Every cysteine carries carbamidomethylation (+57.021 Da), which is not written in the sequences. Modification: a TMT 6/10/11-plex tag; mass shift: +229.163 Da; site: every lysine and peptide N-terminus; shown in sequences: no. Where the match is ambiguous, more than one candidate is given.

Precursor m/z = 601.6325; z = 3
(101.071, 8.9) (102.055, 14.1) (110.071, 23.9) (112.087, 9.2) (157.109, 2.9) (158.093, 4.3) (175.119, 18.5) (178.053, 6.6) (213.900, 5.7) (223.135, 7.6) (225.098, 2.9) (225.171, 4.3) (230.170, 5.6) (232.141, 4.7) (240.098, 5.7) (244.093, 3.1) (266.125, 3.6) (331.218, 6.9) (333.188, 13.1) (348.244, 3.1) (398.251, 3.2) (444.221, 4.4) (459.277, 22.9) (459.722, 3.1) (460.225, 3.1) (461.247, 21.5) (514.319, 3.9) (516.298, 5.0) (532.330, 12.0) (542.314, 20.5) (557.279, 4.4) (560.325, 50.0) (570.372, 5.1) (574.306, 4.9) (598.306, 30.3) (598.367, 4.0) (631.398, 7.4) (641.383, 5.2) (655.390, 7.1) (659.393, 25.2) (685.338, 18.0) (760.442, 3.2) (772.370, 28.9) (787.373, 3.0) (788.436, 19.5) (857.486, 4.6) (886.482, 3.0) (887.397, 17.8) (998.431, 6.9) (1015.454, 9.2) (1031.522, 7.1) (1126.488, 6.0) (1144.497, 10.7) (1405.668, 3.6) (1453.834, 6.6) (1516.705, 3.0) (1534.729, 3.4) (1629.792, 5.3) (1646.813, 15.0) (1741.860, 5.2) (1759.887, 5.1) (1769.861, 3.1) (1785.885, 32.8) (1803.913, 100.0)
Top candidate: TQTVEQDSSHQTGR (confidence 99%)
Elemental formula: C69[13C]4H120N23[15N]O29 | Error: -0.0 ppm | Bond coverage: 13 of 13 | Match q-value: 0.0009 | Precursor neutral mass: 1801.876 Da | Specificity: one end was not made by the enzyme | Order taken from the database: none
Assigned peaks: immonium Q = 101.07, immonium E = 102.06, immonium H = 110.07, immonium R-NH3 = 112.09, y1-H2O = 157.11, y1-NH3 = 158.09, y1 = 175.12, int SH = 225.10, tag ion = 230.17, y2 = 232.14, int QD = 244.09, int HQ = 266.13, b1 = 331.22, y3 = 333.19, y4-NH3 = 444.22, b2 = 459.28, y4 = 461.25, a3 = 532.33, b3-H2O = 542.31, b3 = 560.33, y5 = 598.31, a4 = 631.40, b4-H2O = 641.38, b4 = 659.39, y6 = 685.34, a5 = 760.44, y7 = 772.37, b5 = 788.44, y8 = 887.40, y9-NH3 = 998.43, y9 = 1015.45, b7 = 1031.52, y10-H2O = 1126.49, y10 = 1144.50

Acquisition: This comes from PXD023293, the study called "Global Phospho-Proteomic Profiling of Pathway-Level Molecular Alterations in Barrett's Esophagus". Sample: Homo sapiens. The sample: material: esophageal biopsy; multiplexed: Barrett's esophagus, paired adjacent normal and non-Barrett's control biopsies. Protease used: trypsin. For these measurements the instrument was Q Exactive HF-X. Peaks come from MaxQuant's processed lists, in which most multiply charged fragments are given as 1+.